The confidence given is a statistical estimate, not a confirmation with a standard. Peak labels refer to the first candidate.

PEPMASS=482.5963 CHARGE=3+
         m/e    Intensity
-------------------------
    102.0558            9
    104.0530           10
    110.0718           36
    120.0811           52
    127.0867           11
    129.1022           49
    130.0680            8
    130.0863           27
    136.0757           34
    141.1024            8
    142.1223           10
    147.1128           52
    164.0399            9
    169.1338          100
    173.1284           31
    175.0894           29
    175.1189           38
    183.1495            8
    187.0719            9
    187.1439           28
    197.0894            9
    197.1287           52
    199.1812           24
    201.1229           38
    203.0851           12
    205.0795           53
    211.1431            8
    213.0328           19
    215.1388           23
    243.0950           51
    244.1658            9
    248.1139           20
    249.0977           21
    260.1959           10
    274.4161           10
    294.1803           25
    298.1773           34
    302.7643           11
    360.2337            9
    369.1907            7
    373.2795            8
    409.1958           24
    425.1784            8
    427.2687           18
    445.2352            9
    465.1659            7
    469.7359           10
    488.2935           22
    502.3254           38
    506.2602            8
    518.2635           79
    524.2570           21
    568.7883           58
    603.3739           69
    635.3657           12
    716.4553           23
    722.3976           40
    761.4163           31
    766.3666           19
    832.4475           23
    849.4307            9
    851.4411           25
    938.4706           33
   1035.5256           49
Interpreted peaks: {"175.1189": "y(1)", "360.2337": "y(2)", "488.2935": "y(3)", "635.3657": "y(4)", "722.3976": "y(5)", "851.4411": "y(6)", "938.4706": "y(7)", "469.7359": "y(7)^2+", "1035.5256": "y(8)", "518.2635": "y(8)^2+", "568.7883": "y(9)^2+", "211.1431": "b(2)", "183.1495": "a(2)", "298.1773": "internal PVT", "102.0558": "imm(E)", "120.0811": "imm(F)"}
Hits:
* IPVTPSESFQK[Carbamidomethyl]R - 0.90
Modified residues: carbamidomethylation on K11
Calculated monoisotopic mass: 1444.7674 Da
Intensity explained: 29%
Bond coverage: 10 of 11
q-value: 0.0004
Source protein: Glutamate dehydrogenase, mitochondrial (Gdh, P54385)
Protein positions: 490-501
Observed mass: 1444.767 Da

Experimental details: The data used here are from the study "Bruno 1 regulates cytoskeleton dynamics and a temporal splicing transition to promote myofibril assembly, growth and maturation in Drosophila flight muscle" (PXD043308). Organism of origin: Drosophila melanogaster. Digestion protease: trypsin. For these measurements the instrument was Q Exactive HF and fragmentation was done by HCD.